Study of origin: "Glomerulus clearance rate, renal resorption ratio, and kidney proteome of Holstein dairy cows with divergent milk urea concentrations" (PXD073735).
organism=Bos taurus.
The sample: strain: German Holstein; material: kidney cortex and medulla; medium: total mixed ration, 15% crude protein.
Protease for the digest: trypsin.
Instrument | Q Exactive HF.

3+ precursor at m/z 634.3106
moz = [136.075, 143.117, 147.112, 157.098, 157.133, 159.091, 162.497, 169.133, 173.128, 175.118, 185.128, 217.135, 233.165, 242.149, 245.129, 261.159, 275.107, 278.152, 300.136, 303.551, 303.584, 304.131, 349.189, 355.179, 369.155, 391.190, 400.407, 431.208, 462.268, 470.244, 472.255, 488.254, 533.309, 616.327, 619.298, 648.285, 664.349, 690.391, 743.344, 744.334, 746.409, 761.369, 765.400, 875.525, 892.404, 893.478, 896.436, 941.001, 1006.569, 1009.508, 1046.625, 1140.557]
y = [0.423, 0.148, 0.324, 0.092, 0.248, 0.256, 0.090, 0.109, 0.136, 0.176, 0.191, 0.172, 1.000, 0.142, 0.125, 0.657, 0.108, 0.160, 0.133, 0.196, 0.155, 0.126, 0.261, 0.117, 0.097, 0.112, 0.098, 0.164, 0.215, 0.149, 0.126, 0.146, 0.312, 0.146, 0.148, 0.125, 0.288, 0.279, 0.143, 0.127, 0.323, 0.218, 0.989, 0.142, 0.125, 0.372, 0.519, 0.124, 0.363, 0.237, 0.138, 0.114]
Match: LFNPMASMLMTMALAMK, 99%
Theoretical neutral mass: 1899.9153 Da | Precursor mass error: -2.8 ppm | Neutral mass: 1899.910 Da | Order taken from the database: L1-F2, N3-P4, M5-S7
Fragment matches: {"147.112": "y1", "157.133": "internal AL-CO", "185.128": "internal AL", "217.135": "internal ML-CO", "233.165": "a2", "245.129": "internal ML", "261.159": "b2", "278.152": "y2", "300.136": "internal PMA", "304.131": "internal TMA", "349.189": "y3", "462.268": "y4", "472.255": "b4", "533.309": "y5", "664.349": "y6", "743.344": "b7-H2O", "744.334": "b7-NH3", "761.369": "b7", "765.400": "y7", "892.404": "b8", "896.436": "y8", "1009.508": "y9", "1140.557": "y10"}